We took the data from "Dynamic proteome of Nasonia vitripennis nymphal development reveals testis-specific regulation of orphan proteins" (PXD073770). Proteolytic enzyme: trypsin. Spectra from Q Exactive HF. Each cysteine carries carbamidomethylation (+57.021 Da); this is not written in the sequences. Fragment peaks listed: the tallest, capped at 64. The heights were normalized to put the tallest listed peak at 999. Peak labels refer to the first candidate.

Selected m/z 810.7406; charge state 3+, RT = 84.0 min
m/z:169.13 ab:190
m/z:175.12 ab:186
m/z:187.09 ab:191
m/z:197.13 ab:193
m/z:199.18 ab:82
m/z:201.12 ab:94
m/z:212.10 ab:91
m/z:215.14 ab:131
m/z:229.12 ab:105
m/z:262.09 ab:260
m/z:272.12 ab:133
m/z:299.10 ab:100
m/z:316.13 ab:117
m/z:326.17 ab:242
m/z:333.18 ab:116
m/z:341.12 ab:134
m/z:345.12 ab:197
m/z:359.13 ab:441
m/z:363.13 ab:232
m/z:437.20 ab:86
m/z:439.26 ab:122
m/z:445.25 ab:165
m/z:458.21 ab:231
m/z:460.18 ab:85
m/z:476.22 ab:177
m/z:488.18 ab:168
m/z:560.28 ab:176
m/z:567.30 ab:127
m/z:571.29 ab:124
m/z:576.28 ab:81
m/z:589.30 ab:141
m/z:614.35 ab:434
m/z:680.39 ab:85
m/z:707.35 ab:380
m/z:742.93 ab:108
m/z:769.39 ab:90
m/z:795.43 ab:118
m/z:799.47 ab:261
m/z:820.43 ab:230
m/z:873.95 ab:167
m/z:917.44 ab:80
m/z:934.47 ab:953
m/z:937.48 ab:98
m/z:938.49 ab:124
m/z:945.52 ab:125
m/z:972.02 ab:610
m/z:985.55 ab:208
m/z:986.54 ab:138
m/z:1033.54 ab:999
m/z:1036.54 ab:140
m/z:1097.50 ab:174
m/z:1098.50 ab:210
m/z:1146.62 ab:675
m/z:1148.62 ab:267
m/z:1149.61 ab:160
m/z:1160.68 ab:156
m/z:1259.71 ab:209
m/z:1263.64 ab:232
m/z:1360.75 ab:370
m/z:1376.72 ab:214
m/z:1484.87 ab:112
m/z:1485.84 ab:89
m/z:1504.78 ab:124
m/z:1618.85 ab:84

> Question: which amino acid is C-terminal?
Lysine [K].

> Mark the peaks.
  972.02 y17++
  359.13 b3+
  614.35 y6+
  1148.62 y10+
  799.47 y8+
  326.17 internal EPV
  1263.64 y11+
  1376.72 y12+
  985.55 y9+
  488.18 b4+
  873.95 y15++
  1036.54 y18++
  341.12 b3-H2O+
  1504.78 y13+
  439.26 internal PVEL
  333.18 y3+
  460.18 a4+

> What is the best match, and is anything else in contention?
DGWEPVELQLDYWGKPALGEK
Estimated confidence: very strong, 99%